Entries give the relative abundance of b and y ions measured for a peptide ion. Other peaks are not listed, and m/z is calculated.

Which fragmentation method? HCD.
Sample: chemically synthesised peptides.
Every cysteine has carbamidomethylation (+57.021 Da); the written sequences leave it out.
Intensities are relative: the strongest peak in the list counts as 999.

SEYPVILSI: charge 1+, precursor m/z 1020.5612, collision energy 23
m/z: 219.134 rel_int: 20 ann: y2,
m/z: 380.145 rel_int: 80 ann: b3,
m/z: 445.302 rel_int: 60 ann: y4,
m/z: 477.198 rel_int: 90 ann: b4,
m/z: 576.266 rel_int: 330 ann: b5,
m/z: 641.423 rel_int: 619 ann: y6,
m/z: 689.350 rel_int: 879 ann: b6,
m/z: 802.435 rel_int: 999 ann: b7,
m/z: 804.487 rel_int: 200 ann: y7,
m/z: 889.467 rel_int: 370 ann: b8

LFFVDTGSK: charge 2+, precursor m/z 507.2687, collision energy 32
m/z: 147.113 rel_int: 10 ann: y1,
m/z: 234.145 rel_int: 30 ann: y2,
m/z: 261.160 rel_int: 230 ann: b2,
m/z: 291.166 rel_int: 70 ann: y3,
m/z: 377.193 rel_int: 20 ann: y7++,
m/z: 392.214 rel_int: 230 ann: y4,
m/z: 408.228 rel_int: 20 ann: b3,
m/z: 450.727 rel_int: 10 ann: y8++,
m/z: 507.241 rel_int: 250 ann: y5,
m/z: 606.309 rel_int: 260 ann: y6,
m/z: 753.378 rel_int: 999 ann: y7,
m/z: 900.446 rel_int: 200 ann: y8

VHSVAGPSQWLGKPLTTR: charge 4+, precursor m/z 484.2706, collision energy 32
m/z: 175.119 rel_int: 50 ann: y1,
m/z: 237.135 rel_int: 220 ann: b2,
m/z: 276.167 rel_int: 20 ann: y2,
m/z: 294.179 rel_int: 230 ann: y5++,
m/z: 324.167 rel_int: 120 ann: b3,
m/z: 324.677 rel_int: 30 ann: b7++,
m/z: 358.227 rel_int: 40 ann: y6++,
m/z: 368.193 rel_int: 40 ann: b8++,
m/z: 377.214 rel_int: 120 ann: y3,
m/z: 386.737 rel_int: 100 ann: y7++,
m/z: 423.235 rel_int: 60 ann: b4,
m/z: 443.279 rel_int: 260 ann: y8++,
m/z: 461.930 rel_int: 50 ann: y12+++,
m/z: 490.298 rel_int: 80 ann: y4,
m/z: 494.272 rel_int: 120 ann: b5,
m/z: 536.319 rel_int: 310 ann: y9++,
m/z: 551.294 rel_int: 579 ann: b6,
m/z: 587.351 rel_int: 999 ann: y5,
m/z: 600.348 rel_int: 50 ann: y10++,
m/z: 643.864 rel_int: 180 ann: y11++,
m/z: 692.391 rel_int: 50 ann: y12++,
m/z: 715.446 rel_int: 40 ann: y6,
m/z: 720.902 rel_int: 30 ann: y13++,
m/z: 735.378 rel_int: 30 ann: b8,
m/z: 756.420 rel_int: 20 ann: y14++,
m/z: 772.468 rel_int: 390 ann: y7,
m/z: 863.437 rel_int: 70 ann: b9,
m/z: 885.552 rel_int: 130 ann: y8,
m/z: 1049.516 rel_int: 10 ann: b10,
m/z: 1071.631 rel_int: 40 ann: y9

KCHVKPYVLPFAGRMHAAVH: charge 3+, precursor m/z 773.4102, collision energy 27
m/z: 156.077 rel_int: 999 ann: y1,
m/z: 255.145 rel_int: 190 ann: y2,
m/z: 289.133 rel_int: 110 ann: b2,
m/z: 326.182 rel_int: 50 ann: y3,
m/z: 397.219 rel_int: 50 ann: y4,
m/z: 426.192 rel_int: 70 ann: b3,
m/z: 506.773 rel_int: 40 ann: b8++,
m/z: 525.260 rel_int: 270 ann: b4,
m/z: 563.315 rel_int: 210 ann: b9++,
m/z: 597.303 rel_int: 200 ann: y11++,
m/z: 611.842 rel_int: 40 ann: b10++,
m/z: 653.355 rel_int: 150 ann: b5,
m/z: 653.846 rel_int: 160 ann: y12++,
m/z: 720.895 rel_int: 30 ann: b12++,
m/z: 833.438 rel_int: 360 ann: y15++,
m/z: 878.441 rel_int: 30 ann: y8,
m/z: 897.485 rel_int: 210 ann: y16++,
m/z: 947.019 rel_int: 110 ann: y17++,
m/z: 949.478 rel_int: 30 ann: y9,
m/z: 961.506 rel_int: 70 ann: b16++,
m/z: 997.024 rel_int: 40 ann: b17++,
m/z: 1015.549 rel_int: 180 ann: y18++,
m/z: 1032.543 rel_int: 220 ann: b18++,
m/z: 1082.077 rel_int: 659 ann: b19++,
m/z: 1096.547 rel_int: 40 ann: y10,
m/z: 1125.624 rel_int: 60 ann: b9,
m/z: 1193.600 rel_int: 180 ann: y11

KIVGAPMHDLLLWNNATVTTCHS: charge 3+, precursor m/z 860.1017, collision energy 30
m/z: 242.186 rel_int: 165 ann: b2,
m/z: 243.109 rel_int: 461 ann: y2,
m/z: 341.255 rel_int: 99 ann: b3,
m/z: 403.139 rel_int: 285 ann: y3,
m/z: 417.736 rel_int: 88 ann: b8++,
m/z: 469.313 rel_int: 219 ann: b5,
m/z: 475.250 rel_int: 999 ann: b9++,
m/z: 504.187 rel_int: 318 ann: y4,
m/z: 531.792 rel_int: 977 ann: b10++,
m/z: 588.334 rel_int: 867 ann: b11++,
m/z: 605.235 rel_int: 713 ann: y5,
m/z: 644.876 rel_int: 428 ann: b12++,
m/z: 697.407 rel_int: 88 ann: b7,
m/z: 704.303 rel_int: 329 ann: y6,
m/z: 737.916 rel_int: 176 ann: b13++,
m/z: 794.937 rel_int: 154 ann: b14++,
m/z: 805.351 rel_int: 593 ann: y7,
m/z: 834.465 rel_int: 55 ann: b8,
m/z: 851.958 rel_int: 121 ann: b15++,
m/z: 876.388 rel_int: 285 ann: y8,
m/z: 887.477 rel_int: 88 ann: b16++,
m/z: 938.001 rel_int: 55 ann: b17++,
m/z: 949.492 rel_int: 99 ann: b9,
m/z: 990.431 rel_int: 318 ann: y9,
m/z: 1055.496 rel_int: 55 ann: y18++,
m/z: 1062.576 rel_int: 110 ann: b10,
m/z: 1104.474 rel_int: 417 ann: y10,
m/z: 1119.525 rel_int: 44 ann: y20++,
m/z: 1169.059 rel_int: 88 ann: y21++,
m/z: 1175.661 rel_int: 219 ann: b11,
m/z: 1288.745 rel_int: 263 ann: b12,
m/z: 1290.553 rel_int: 263 ann: y11,
m/z: 1403.637 rel_int: 88 ann: y12

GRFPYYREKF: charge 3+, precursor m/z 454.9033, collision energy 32
m/z: 166.086 rel_int: 450 ann: y1,
m/z: 214.130 rel_int: 290 ann: b2,
m/z: 294.181 rel_int: 40 ann: y2,
m/z: 361.198 rel_int: 999 ann: b3,
m/z: 458.251 rel_int: 30 ann: b4,
m/z: 470.743 rel_int: 200 ann: b7++,
m/z: 501.756 rel_int: 100 ann: y7++,
m/z: 535.264 rel_int: 230 ann: b8++,
m/z: 579.325 rel_int: 120 ann: y4,
m/z: 599.312 rel_int: 769 ann: b9++,
m/z: 621.314 rel_int: 190 ann: b5,
m/z: 742.388 rel_int: 310 ann: y5,
m/z: 784.378 rel_int: 40 ann: b6,
m/z: 905.452 rel_int: 110 ann: y6,
m/z: 1002.504 rel_int: 40 ann: y7

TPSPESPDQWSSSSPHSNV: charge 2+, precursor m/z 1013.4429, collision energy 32
m/z: 199.108 rel_int: 709 ann: b2,
m/z: 286.140 rel_int: 350 ann: b3,
m/z: 456.220 rel_int: 330 ann: y4,
m/z: 512.235 rel_int: 220 ann: b5,
m/z: 553.273 rel_int: 999 ann: y5,
m/z: 599.267 rel_int: 240 ann: b6,
m/z: 640.305 rel_int: 220 ann: y6,
m/z: 714.313 rel_int: 70 ann: y13++,
m/z: 727.337 rel_int: 150 ann: y7,
m/z: 757.829 rel_int: 80 ann: y14++,
m/z: 811.347 rel_int: 130 ann: b8,
m/z: 814.369 rel_int: 210 ann: y8,
m/z: 822.350 rel_int: 60 ann: y15++,
m/z: 854.366 rel_int: 110 ann: b16++,
m/z: 870.877 rel_int: 400 ann: y16++,
m/z: 897.882 rel_int: 50 ann: b17++,
m/z: 901.401 rel_int: 410 ann: y9,
m/z: 914.393 rel_int: 120 ann: y17++,
m/z: 939.405 rel_int: 110 ann: b9,
m/z: 954.903 rel_int: 50 ann: b18++,
m/z: 962.919 rel_int: 110 ann: y18++,
m/z: 1087.480 rel_int: 330 ann: y10,
m/z: 1125.485 rel_int: 70 ann: b10,
m/z: 1215.539 rel_int: 100 ann: y11,
m/z: 1330.566 rel_int: 70 ann: y12,
m/z: 1427.619 rel_int: 509 ann: y13,
m/z: 1473.613 rel_int: 50 ann: b14,
m/z: 1514.651 rel_int: 230 ann: y14,
m/z: 1740.746 rel_int: 90 ann: y16

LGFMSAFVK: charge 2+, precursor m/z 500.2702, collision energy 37
m/z: 147.113 rel_int: 490 ann: y1,
m/z: 171.113 rel_int: 480 ann: b2,
m/z: 246.181 rel_int: 629 ann: y2,
m/z: 318.181 rel_int: 230 ann: b3,
m/z: 393.250 rel_int: 599 ann: y3,
m/z: 464.287 rel_int: 300 ann: y4,
m/z: 536.254 rel_int: 60 ann: b5,
m/z: 551.319 rel_int: 999 ann: y5,
m/z: 682.359 rel_int: 699 ann: y6,
m/z: 829.428 rel_int: 210 ann: y7,
m/z: 886.449 rel_int: 609 ann: y8

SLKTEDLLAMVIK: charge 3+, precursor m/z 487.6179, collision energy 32
m/z: 147.113 rel_int: 200 ann: y1,
m/z: 201.123 rel_int: 100 ann: b2,
m/z: 245.657 rel_int: 10 ann: y4++,
m/z: 260.197 rel_int: 390 ann: y2,
m/z: 281.175 rel_int: 10 ann: y5++,
m/z: 329.218 rel_int: 40 ann: b3,
m/z: 337.671 rel_int: 60 ann: b6++,
m/z: 337.717 rel_int: 40 ann: y6++,
m/z: 359.265 rel_int: 210 ann: y3,
m/z: 430.266 rel_int: 50 ann: b4,
m/z: 490.306 rel_int: 310 ann: y4,
m/z: 559.309 rel_int: 70 ann: b5,
m/z: 561.343 rel_int: 999 ann: y5,
m/z: 630.865 rel_int: 50 ann: y11++,
m/z: 674.336 rel_int: 509 ann: b6,
m/z: 674.427 rel_int: 270 ann: y6,
m/z: 787.420 rel_int: 410 ann: b7,
m/z: 900.504 rel_int: 30 ann: b8,
m/z: 971.541 rel_int: 20 ann: b9,
m/z: 1132.628 rel_int: 10 ann: y10

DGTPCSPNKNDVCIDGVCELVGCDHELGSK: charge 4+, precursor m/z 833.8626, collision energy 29
m/z: 147.113 rel_int: 40 ann: y1,
m/z: 173.056 rel_int: 100 ann: b2,
m/z: 234.145 rel_int: 80 ann: y2,
m/z: 274.103 rel_int: 110 ann: b3,
m/z: 291.166 rel_int: 160 ann: y3,
m/z: 404.250 rel_int: 110 ann: y4,
m/z: 473.208 rel_int: 70 ann: y8++,
m/z: 501.719 rel_int: 150 ann: y9++,
m/z: 533.293 rel_int: 70 ann: y5,
m/z: 551.253 rel_int: 160 ann: y10++,
m/z: 593.743 rel_int: 110 ann: b11++,
m/z: 670.352 rel_int: 150 ann: y6,
m/z: 752.332 rel_int: 350 ann: y13++,
m/z: 830.377 rel_int: 440 ann: y15++,
m/z: 887.890 rel_int: 619 ann: y16++,
m/z: 934.755 rel_int: 170 ann: y25+++,
m/z: 944.432 rel_int: 250 ann: y17++,
m/z: 945.409 rel_int: 300 ann: y8,
m/z: 1002.431 rel_int: 999 ann: y9,
m/z: 1020.449 rel_int: 330 ann: y27+++,
m/z: 1024.448 rel_int: 689 ann: y18++,
m/z: 1071.452 rel_int: 70 ann: b10,
m/z: 1073.982 rel_int: 100 ann: y19++,
m/z: 1101.499 rel_int: 519 ann: y10,
m/z: 1186.479 rel_int: 180 ann: b11,
m/z: 1214.583 rel_int: 210 ann: y11,
m/z: 1285.548 rel_int: 140 ann: b12,
m/z: 1343.626 rel_int: 140 ann: y12,
m/z: 1401.628 rel_int: 80 ann: y25++,
m/z: 1503.657 rel_int: 210 ann: y13

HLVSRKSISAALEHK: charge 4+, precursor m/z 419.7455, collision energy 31
m/z: 142.589 rel_int: 50 ann: y2++,
m/z: 147.113 rel_int: 809 ann: y1,
m/z: 207.111 rel_int: 60 ann: y3++,
m/z: 251.150 rel_int: 789 ann: b2,
m/z: 263.653 rel_int: 280 ann: y4++,
m/z: 284.172 rel_int: 769 ann: y2,
m/z: 290.168 rel_int: 40 ann: y8+++,
m/z: 299.171 rel_int: 290 ann: y5++,
m/z: 334.690 rel_int: 80 ann: y6++,
m/z: 336.870 rel_int: 60 ann: b9+++,
m/z: 350.219 rel_int: 60 ann: b3,
m/z: 360.549 rel_int: 100 ann: b10+++,
m/z: 361.227 rel_int: 100 ann: b6++,
m/z: 378.206 rel_int: 60 ann: y7++,
m/z: 384.228 rel_int: 60 ann: b11+++,
m/z: 404.743 rel_int: 170 ann: b7++,
m/z: 413.214 rel_int: 490 ann: y3,
m/z: 413.910 rel_int: 60 ann: y11+++,
m/z: 461.285 rel_int: 190 ann: b8++,
m/z: 464.937 rel_int: 60 ann: b13+++,
m/z: 475.944 rel_int: 80 ann: y13+++,
m/z: 504.801 rel_int: 330 ann: b9++,
m/z: 510.623 rel_int: 40 ann: b14+++,
m/z: 513.639 rel_int: 60 ann: y14+++,
m/z: 526.298 rel_int: 999 ann: y4,
m/z: 540.320 rel_int: 739 ann: b10++,
m/z: 542.311 rel_int: 50 ann: y10++,
m/z: 575.838 rel_int: 559 ann: b11++,
m/z: 597.336 rel_int: 629 ann: y5,
m/z: 632.380 rel_int: 90 ann: b12++,
m/z: 668.373 rel_int: 240 ann: y6,
m/z: 696.902 rel_int: 90 ann: b13++,
m/z: 755.405 rel_int: 110 ann: y7

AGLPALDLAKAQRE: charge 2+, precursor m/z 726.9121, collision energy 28
m/z: 148.060 rel_int: 67 ann: y1,
m/z: 242.150 rel_int: 44 ann: b3,
m/z: 304.162 rel_int: 11 ann: y2,
m/z: 339.203 rel_int: 22 ann: b4,
m/z: 410.240 rel_int: 44 ann: b5,
m/z: 432.220 rel_int: 22 ann: y3,
m/z: 503.257 rel_int: 78 ann: y4,
m/z: 522.296 rel_int: 22 ann: y9++,
m/z: 523.324 rel_int: 33 ann: b6,
m/z: 606.341 rel_int: 999 ann: y11++,
m/z: 631.352 rel_int: 55 ann: y5,
m/z: 638.351 rel_int: 33 ann: b7,
m/z: 653.385 rel_int: 11 ann: b13++,
m/z: 662.883 rel_int: 100 ann: y12++,
m/z: 691.394 rel_int: 33 ann: y13++,
m/z: 702.389 rel_int: 89 ann: y6,
m/z: 751.435 rel_int: 11 ann: b8,
m/z: 815.473 rel_int: 67 ann: y7,
m/z: 930.500 rel_int: 144 ann: y8,
m/z: 1043.584 rel_int: 55 ann: y9,
m/z: 1114.621 rel_int: 44 ann: y10,
m/z: 1211.674 rel_int: 133 ann: y11